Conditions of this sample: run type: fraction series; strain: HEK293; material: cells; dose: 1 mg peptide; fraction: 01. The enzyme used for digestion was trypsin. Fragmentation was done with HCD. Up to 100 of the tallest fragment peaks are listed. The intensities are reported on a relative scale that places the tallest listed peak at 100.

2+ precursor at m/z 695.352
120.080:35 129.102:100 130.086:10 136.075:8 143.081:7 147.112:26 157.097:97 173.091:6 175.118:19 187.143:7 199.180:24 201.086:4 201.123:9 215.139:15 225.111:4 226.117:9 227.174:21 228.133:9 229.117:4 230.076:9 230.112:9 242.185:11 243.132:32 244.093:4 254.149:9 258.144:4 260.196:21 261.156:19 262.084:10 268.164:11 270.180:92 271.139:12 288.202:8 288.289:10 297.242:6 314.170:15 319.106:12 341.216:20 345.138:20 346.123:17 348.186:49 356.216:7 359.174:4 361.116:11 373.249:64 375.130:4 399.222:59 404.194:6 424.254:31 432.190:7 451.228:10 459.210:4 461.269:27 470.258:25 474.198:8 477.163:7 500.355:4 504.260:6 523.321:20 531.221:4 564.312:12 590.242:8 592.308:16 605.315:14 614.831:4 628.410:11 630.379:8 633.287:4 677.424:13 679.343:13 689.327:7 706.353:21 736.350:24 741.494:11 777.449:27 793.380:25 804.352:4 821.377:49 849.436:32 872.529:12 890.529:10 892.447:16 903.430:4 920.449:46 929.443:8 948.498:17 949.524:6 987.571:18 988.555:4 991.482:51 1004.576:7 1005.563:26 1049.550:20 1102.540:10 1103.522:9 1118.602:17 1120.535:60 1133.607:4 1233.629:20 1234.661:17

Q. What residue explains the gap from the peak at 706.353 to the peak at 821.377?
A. The gap is 115.024, which matches aspartate (D), residue mass 115.027.

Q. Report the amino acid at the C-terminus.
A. K = lysine.

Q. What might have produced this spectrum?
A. [Carbamyl]-LIEAVDNMLSNK
Reliability: 0.99

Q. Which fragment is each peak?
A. 129.102 a1 | 130.086 y1-NH3 | 147.112 y1 | 157.097 b1 | 173.091 internal EA-CO | 201.086 internal EA | 201.123 internal LS | 215.139 internal IE-CO | 230.076 internal DN | 242.185 a2 | 243.132 internal IE | 261.156 y2 | 270.180 b2 | 314.170 internal IEA | 348.186 y3 | 359.174 internal NML | 361.116 internal DNM | 399.222 b3 | 461.269 y4 | 470.258 b4 | 474.198 internal DNML | 592.308 y5 | 689.327 y6-NH3 | 706.353 y6 | 804.352 y7-NH3 | 821.377 y7 | 903.430 y8-NH3 | 920.449 y8 | 929.443 b8 | 991.482 y9 | 1120.535 y10

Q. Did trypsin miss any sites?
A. Zero missed sites.

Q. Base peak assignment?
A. The peak at m/z 129.102 is the ion a1, which here means the first residue (L), charge 1+, minus CO.